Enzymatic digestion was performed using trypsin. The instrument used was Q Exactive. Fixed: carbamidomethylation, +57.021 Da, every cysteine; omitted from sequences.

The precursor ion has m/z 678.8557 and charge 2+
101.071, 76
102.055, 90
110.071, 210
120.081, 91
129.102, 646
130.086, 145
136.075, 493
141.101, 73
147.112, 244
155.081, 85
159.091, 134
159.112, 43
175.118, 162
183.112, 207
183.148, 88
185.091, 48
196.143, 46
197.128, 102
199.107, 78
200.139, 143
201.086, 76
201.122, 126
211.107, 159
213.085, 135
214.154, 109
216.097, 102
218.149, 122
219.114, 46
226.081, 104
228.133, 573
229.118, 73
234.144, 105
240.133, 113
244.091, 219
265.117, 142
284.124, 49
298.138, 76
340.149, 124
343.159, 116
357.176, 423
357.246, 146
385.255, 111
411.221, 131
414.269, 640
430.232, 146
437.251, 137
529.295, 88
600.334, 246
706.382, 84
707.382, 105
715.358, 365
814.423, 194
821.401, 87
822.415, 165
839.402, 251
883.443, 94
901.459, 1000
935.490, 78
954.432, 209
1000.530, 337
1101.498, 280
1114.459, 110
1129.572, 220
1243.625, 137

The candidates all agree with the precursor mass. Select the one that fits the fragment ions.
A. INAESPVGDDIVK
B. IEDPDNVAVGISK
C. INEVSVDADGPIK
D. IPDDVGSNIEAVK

C, INEVSVDADGPIK. Compare the matched b and y ions: 4 for A, 3 for B, 13 for C and 2 for D.

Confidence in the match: very strong
Peak labels: y1 at 147.11, y3 at 357.25, y4 at 414.27, y5 at 529.30, y6 at 600.33, y7 at 715.36, y8 at 814.42, y9 at 901.46, y10 at 1000.53, y11 at 1129.57, y12 at 1243.63, b2 at 228.13, b3 at 357.18, y1-H2O at 129.10, y1-NH3 at 130.09, y9-H2O at 883.44, b2-NH3 at 211.11, b3-NH3 at 340.15, a2 at 200.14, int GP at 155.08, int EV-CO at 201.12, int NE-CO at 216.10, int NE-H2O at 226.08, int EV at 229.12, int NE at 244.09, int NEV at 343.16, E immonium at 102.06